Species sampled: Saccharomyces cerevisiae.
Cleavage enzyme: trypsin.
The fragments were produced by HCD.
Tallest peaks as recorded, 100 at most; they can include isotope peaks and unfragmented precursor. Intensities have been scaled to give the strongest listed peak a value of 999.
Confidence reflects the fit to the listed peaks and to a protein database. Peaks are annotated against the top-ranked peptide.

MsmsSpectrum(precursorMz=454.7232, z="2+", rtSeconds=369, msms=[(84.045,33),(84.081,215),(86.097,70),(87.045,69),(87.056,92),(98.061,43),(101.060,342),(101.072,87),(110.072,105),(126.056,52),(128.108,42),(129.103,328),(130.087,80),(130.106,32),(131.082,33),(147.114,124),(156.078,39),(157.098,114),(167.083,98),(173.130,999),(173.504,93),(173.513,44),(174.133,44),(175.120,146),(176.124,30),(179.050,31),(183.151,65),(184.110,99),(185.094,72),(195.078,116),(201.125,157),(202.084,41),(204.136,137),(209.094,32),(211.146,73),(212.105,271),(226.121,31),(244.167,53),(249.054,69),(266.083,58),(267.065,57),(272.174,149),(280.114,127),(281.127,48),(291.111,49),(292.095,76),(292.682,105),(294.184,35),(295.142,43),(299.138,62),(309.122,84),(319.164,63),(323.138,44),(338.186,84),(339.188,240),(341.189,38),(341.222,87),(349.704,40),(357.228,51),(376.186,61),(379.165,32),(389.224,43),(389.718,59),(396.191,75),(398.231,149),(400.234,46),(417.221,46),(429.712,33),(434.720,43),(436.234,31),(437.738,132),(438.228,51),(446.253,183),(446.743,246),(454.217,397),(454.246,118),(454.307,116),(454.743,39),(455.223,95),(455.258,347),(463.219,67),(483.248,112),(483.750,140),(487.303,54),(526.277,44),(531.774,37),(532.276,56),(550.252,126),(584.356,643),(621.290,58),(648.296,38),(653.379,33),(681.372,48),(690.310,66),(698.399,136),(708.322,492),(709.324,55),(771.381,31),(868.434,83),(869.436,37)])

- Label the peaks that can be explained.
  [(84.081, "imm(K-NH3)"), (87.056, "imm(N)"), (129.103, "y1-H2O"), (130.087, "y1-NH3"), (130.106, "y1-H2O isotope"), (147.114, "y1"), (173.130, "a2"), (174.133, "a2 isotope"), (201.125, "b2"), (621.290, "y6"), (648.296, "b7"), (690.310, "y7-H2O"), (708.322, "y7"), (709.324, "y7 isotope")]

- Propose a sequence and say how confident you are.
  TVSTDSGNK [firm]

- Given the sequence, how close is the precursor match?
  Theoretical m/z 454.7196; mass error +7.9 ppm.